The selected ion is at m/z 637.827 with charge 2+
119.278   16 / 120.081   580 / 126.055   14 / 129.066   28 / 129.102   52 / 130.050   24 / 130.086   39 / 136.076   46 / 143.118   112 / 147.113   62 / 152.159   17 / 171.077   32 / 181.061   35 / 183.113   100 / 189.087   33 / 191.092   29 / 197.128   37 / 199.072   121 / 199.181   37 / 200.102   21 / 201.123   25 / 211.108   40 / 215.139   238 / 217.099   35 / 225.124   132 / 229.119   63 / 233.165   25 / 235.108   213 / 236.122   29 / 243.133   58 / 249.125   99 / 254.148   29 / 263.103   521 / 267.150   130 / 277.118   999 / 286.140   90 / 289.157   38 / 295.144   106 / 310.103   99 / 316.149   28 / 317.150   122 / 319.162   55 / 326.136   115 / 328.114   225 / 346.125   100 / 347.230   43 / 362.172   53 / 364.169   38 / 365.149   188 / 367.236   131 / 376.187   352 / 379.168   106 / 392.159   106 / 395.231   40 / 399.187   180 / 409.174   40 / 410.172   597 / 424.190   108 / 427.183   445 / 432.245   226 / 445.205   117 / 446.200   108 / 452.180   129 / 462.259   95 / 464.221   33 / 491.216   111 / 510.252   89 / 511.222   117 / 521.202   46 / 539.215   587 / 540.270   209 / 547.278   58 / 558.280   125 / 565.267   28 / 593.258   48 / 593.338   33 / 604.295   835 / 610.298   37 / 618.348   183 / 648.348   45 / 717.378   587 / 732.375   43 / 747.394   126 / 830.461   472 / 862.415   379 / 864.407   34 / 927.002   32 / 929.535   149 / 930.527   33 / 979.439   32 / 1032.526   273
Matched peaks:
147.113: y1 +K
319.162: y3 +GD
432.245: y4 +L
547.278: y5 +N[Deamidated]
604.295: y6 +G
717.378: y7 +I
830.461: y8 +L
929.535: y9 +V
346.125: b3 +ESE
558.280: b5 +VL
129.102: y1-H2O
130.086: y1-NH3
199.072: b2-H2O
328.114: b3-H2O
427.183: b4-H2O
540.270: b5-H2O
189.087: a2
286.140: internal IGN[Deamidated]
316.149: internal SEV
Assignment: ESEVLIGN[Deamidated]LGDK, probability 0.99
Modified residues: deamidation on N8; Matched intensity: 30%; Protein: Exocyst complex component 4 (EXOC4, Q96A65); Protein's organism: Homo sapiens; Residues whose order the peaks leave open: E1-E3, G10-D11

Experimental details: The biological source of the sample is Homo sapiens. The digestion used trypsin. Fragmentation method: HCD.